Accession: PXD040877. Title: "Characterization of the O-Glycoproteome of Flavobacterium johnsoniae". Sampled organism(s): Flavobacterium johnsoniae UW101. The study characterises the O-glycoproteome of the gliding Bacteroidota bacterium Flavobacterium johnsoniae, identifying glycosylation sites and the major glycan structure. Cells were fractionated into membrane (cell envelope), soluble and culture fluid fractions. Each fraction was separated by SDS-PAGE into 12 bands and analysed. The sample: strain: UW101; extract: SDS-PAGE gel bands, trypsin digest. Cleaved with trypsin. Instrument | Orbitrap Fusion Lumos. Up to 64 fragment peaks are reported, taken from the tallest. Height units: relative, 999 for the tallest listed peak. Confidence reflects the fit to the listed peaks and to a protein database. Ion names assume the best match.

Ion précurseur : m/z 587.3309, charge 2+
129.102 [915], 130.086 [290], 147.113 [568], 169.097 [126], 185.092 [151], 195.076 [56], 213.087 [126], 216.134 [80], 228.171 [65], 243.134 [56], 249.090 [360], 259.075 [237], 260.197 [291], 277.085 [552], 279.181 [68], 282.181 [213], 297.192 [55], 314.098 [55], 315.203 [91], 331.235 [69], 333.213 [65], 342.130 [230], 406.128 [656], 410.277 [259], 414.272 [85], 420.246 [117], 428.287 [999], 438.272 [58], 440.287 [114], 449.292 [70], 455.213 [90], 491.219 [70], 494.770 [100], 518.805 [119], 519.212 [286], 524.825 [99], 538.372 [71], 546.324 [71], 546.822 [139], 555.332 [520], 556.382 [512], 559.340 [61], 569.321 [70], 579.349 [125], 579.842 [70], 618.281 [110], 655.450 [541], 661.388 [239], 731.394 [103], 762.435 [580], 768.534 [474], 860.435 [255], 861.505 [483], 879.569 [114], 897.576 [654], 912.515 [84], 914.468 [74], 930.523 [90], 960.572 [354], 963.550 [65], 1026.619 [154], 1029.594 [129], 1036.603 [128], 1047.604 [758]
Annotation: 147.113: y1 +K | 260.197: y2 +I | 331.235: y3 +A | 428.287: y4 +P | 556.382: y5 +K | 655.450: y6 +V | 768.534: y7 +L | 897.576: y8 +E | 449.292: y8^2 | 1026.619: y9 +E | 277.085: b2 +M(ox)E | 406.128: b3 +E | 519.212: b4 +L | 618.281: b5 +V | 914.468: b8 +KPA | 129.102: y1-H2O | 130.086: y1-NH3 | 410.277: y4-H2O | 879.569: y8-H2O | 440.287: y8-H2O^2 | 213.087: b2-CH4SO | 259.075: b2-H2O | 342.130: b3-CH4SO | 455.213: b4-CH4SO | 963.550: b9-CH4SO | 249.090: a2 | 491.219: a4 | 555.332: p-CH4SO^2 | 169.097: internal PA | 228.171: internal VK | 243.134: internal EL | 282.181: internal PAI | 297.192: internal KPA
Leading candidate: M(ox)EELVKPAIK 0.99
Chemical formula: C52H92N12O16S | Monoisotopic mass: 1172.6475 Da | Precursor mass error: -0.2 ppm | Bond coverage: 9 of 9 | From protein: Valine--tRNA ligase (valS, A5FHM0) | Residues: 362-371 | Protein's organism: Flavobacterium johnsoniae | Observed mass: 1172.647 Da